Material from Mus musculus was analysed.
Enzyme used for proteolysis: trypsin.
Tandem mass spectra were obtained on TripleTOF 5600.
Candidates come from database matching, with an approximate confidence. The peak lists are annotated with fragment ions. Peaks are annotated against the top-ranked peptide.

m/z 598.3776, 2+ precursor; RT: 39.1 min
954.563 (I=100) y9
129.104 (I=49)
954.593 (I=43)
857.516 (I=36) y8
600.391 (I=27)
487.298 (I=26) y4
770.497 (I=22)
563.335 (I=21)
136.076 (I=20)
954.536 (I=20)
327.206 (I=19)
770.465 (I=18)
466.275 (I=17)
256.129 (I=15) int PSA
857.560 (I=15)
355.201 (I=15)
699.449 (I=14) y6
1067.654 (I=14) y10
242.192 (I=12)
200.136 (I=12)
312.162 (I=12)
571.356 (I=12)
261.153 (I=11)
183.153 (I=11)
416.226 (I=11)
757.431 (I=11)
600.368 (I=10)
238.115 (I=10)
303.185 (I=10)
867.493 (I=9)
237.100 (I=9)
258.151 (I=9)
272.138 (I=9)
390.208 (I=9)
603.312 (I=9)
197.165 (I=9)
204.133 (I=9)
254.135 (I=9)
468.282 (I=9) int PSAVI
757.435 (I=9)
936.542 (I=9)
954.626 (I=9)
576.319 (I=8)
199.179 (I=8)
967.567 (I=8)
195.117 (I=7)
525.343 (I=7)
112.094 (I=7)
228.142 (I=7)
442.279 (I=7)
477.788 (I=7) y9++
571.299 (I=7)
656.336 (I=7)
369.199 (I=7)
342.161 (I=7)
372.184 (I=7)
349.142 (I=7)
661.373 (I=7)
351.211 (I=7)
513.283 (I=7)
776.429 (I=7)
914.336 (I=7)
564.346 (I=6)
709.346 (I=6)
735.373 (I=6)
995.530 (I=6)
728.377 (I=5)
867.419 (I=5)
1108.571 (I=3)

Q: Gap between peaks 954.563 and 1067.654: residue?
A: The two peaks differ by 113.091; this matches leucine or isoleucine (L/I), residue mass 113.084.

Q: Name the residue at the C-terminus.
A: Arginine, R.

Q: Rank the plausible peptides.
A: KLPSAVIALQR
ID confidence: very high, 99%

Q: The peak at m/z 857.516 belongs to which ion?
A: It is y8 at m/z 857.516: the last 8 residues (SAVIALQR), charge 1+.